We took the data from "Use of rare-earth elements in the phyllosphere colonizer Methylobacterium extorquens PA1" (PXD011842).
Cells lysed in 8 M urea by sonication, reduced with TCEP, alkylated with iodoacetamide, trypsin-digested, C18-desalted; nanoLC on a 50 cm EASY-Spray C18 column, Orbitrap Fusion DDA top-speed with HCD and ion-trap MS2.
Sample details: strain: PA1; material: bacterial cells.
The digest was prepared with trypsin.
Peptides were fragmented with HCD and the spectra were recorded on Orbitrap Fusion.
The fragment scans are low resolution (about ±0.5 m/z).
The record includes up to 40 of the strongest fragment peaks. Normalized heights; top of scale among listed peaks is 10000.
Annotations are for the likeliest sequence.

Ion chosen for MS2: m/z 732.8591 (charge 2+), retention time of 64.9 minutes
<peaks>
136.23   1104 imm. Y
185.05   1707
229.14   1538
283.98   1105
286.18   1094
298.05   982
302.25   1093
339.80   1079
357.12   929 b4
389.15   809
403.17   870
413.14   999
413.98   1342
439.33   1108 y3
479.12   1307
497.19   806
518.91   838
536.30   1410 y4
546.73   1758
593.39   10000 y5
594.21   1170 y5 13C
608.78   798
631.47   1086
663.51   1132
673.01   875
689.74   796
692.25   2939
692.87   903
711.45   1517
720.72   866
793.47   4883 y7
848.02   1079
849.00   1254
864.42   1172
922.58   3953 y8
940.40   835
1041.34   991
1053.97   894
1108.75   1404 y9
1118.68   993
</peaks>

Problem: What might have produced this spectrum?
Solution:
#1 AGIDWETVGPTYR	0.99